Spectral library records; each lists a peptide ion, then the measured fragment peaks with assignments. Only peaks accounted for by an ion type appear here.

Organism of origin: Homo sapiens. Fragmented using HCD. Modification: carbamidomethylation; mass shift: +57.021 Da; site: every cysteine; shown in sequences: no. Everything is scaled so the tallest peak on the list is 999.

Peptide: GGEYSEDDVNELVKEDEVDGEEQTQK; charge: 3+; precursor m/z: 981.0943
(216.098, 163) (a3) / (217.082, 123) (internal-SE) / (223.107, 111) (internal-YS-CO) / (226.082, 123) (b3-H2O) / (230.114, 139) (internal-QT) / (233.092, 107) (internal-YS-H2O) / (244.093, 999) (b3) / (251.103, 109) (internal-YS) / (257.161, 151) (y2-H2O) / (258.145, 277) (y2-NH3) /
(265.118, 193) (internal-EY-CO) / (275.171, 156) (y2) / (293.112, 126) (internal-EY) / (343.162, 135) (internal-VNE) / (357.177, 303) (internal-NEL) / (376.219, 453) (y3) / (447.135, 235) (internal-SEDD) / (456.247, 124) (internal-VNEL) / (458.191, 135) (internal-DVNE) / (486.266, 106) (y4-H2O) /
(487.256, 138) (y4-NH3) / (504.278, 268) (y4) / (633.321, 347) (y5) / (767.843, 154) (y13++) / (768.344, 235) (b14++) / (819.382, 996) (y7) / (934.411, 693) (y8) / (995.470, 162) (y17++) / (1033.483, 342) (y9) / (1045.006, 147) (y18++) /
(1160.033, 171) (y20++) / (1162.531, 301) (y10) / (1224.551, 149) (y21++) / (1259.566, 193) (y22-NH3++) / (1260.527, 166) (y11-NH3) / (1277.551, 344) (y11) / (1388.588, 181) (y12-H2O) / (1389.598, 199) (y12-H2O M+1) / (1406.596, 534) (y12) / (1516.672, 119) (y13-H2O) /
(1534.687, 572) (y13) / (1633.758, 290) (y14) / (1746.829, 119) (y15)
Estimated confidence: almost certain

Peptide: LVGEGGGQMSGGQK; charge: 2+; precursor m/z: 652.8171
(101.071, 50) (immonium Q) / (102.055, 47) (immonium E) / (129.102, 648) (y1-H2O) / (130.086, 132) (y1-NH3) / (147.113, 214) (y1) / (159.076, 85) (internal-GE-CO) / (185.165, 999) (a2) / (186.088, 30) (internal-GQ) / (187.071, 96) (internal-GE) / (213.160, 255) (b2) /
(244.091, 41) (internal-GEG) / (270.181, 127) (b3) / (389.214, 116) (y4) / (476.246, 242) (y5) / (538.231, 44) (y12-NH3++) / (607.286, 177) (y6) / (792.361, 109) (y8) / (849.384, 104) (y9) / (906.405, 432) (y10) / (1035.443, 46) (y11) /
(1074.461, 36) (y12-H2O) / (1075.448, 32) (y12-NH3) / (1092.474, 613) (y12)
Estimated confidence: almost certain

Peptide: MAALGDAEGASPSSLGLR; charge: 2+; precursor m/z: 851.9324
(157.135, 51) (internal-AL-CO) / (175.092, 100) (a2) / (175.121, 98) (y1) / (185.130, 51) (internal-AL) / (203.087, 303) (b2) / (258.111, 48) (internal-AEG) / (274.125, 857) (b3) / (313.191, 47) (internal-AALG) / (345.228, 108) (y3) / (357.180, 100) (internal-ALGD) /
(359.214, 123) (a4) / (387.210, 65) (b4) / (458.314, 45) (y4) / (545.347, 54) (y5) / (559.260, 82) (b6) / (630.300, 48) (b7) / (729.432, 583) (y7) / (816.467, 555) (y8) / (887.508, 207) (y9) / (944.525, 999) (y10) /
(1055.558, 52) (y11-H2O) / (1073.569, 540) (y11) / (1144.606, 391) (y12) / (1259.636, 237) (y13) / (1316.657, 761) (y14) / (1429.750, 92) (y15)
Estimated confidence: almost certain

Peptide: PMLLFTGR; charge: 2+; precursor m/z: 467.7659
(120.082, 75) (immonium F) / (158.093, 26) (y1-NH3) / (175.120, 59) (y1) / (199.182, 38) (internal-LL-CO) / (201.107, 539) (a2) / (217.138, 38) (internal-ML-CO) / (227.177, 25) (internal-LL) / (229.102, 504) (b2) / (232.142, 13) (y2) / (245.133, 34) (internal-ML) /
(316.161, 47) (y3-NH3) / (333.192, 64) (y3) / (342.187, 183) (b3) / (358.217, 13) (internal-MLL) / (463.233, 33) (y4-NH3) / (480.260, 344) (y4) / (593.345, 554) (y5) / (689.406, 29) (y6-NH3) / (706.430, 999) (y6) / (837.472, 509) (y7)
Estimated confidence: almost certain